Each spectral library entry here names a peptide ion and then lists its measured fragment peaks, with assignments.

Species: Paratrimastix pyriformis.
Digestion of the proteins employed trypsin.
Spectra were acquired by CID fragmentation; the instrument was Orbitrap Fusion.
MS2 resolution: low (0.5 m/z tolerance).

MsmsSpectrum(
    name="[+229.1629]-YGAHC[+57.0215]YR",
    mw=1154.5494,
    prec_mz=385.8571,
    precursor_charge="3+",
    ions=[(498.18, 100, "y3"), (521.39, 93, "b3"), (318.31, 55, "y4^2"), (329.77, 32, "b4^2"), (338.26, 27, "y2"), (315.77, 26), (499.25, 21, "y3 M+1"), (379.96, 15, "prec-H2O^3"), (450.21, 15, "b2"), (500.31, 14), (409.87, 10, "b5^2"), (522.46, 9, "b3 M+1"), (307.89, 9), (493.27, 8, "a3"), (520.60, 8), (377.10, 8), (110.14, 8, "imm(H)"), (635.23, 7, "y4"), (365.01, 7), (395.84, 6), (355.75, 6), (658.25, 6, "b4"), (175.16, 5, "y1"), (491.20, 4, "b6^2"), (354.31, 4), (336.18, 4), (366.32, 4), (320.95, 3), (501.43, 3), (339.16, 3), (463.40, 3), (353.66, 3, "y5^2"), (481.17, 3, "y3-NH3"), (364.16, 3), (368.00, 2), (371.82, 2), (249.63, 2), (451.31, 2, "b2 M+1"), (370.05, 2), (561.26, 2)]
)
Probability: 0.99

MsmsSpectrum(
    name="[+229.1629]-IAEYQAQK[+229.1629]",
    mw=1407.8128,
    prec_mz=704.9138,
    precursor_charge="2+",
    ions=[(1066.71, 100, "y7"), (543.30, 75, "b3"), (696.19, 70, "prec-H2O^2"), (866.53, 62, "y5"), (1251.85, 55), (575.40, 42, "y3"), (343.29, 41, "b1"), (834.51, 37, "b5"), (686.51, 36), (230.25, 34), (1253.89, 29), (1250.79, 29), (995.54, 29, "y6"), (376.35, 28, "y1"), (1033.57, 26, "b7"), (504.33, 26, "y2"), (905.50, 24, "b6"), (1254.88, 24), (315.30, 21, "a1"), (414.32, 19, "b2"), (1179.79, 18), (1252.76, 17), (678.40, 14, "a4"), (672.85, 11), (685.43, 10, "y4-H2O"), (858.10, 9), (682.28, 9), (515.30, 8, "a3"), (688.67, 8), (683.08, 8), (1234.83, 7), (749.26, 7), (626.30, 7), (1051.60, 7), (760.45, 7), (544.28, 7, "b3 M+1"), (660.32, 7), (605.62, 6), (977.66, 6, "y6-H2O"), (1233.84, 6)]
)
Probability: 0.99

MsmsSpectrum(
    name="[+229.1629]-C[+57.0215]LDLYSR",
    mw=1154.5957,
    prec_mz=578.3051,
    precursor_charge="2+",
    ions=[(618.30, 100, "b3"), (538.28, 93, "y4"), (569.37, 25, "prec-H2O^2"), (1000.53, 18), (731.42, 17, "b4"), (894.51, 16, "b5"), (981.63, 10, "b6"), (539.22, 8, "y4 M+1"), (999.54, 7), (390.27, 7, "b1"), (766.39, 6, "y6"), (1001.48, 5), (619.29, 5, "b3 M+1"), (653.41, 5, "y5"), (926.52, 5), (503.31, 4, "b2"), (563.32, 4), (532.79, 4), (520.30, 4, "y4-H2O"), (997.55, 4), (408.37, 4), (245.23, 4, "y2-NH3"), (998.53, 4), (521.43, 3), (362.25, 3, "a1"), (230.21, 3), (963.58, 3, "b6-H2O"), (557.27, 3), (560.36, 3), (425.19, 3, "y3"), (561.08, 3), (175.13, 3, "y1"), (386.85, 3), (546.33, 2), (617.17, 2), (556.33, 2), (983.37, 2), (723.41, 2), (866.55, 2), (562.12, 2)]
)
Probability: 0.99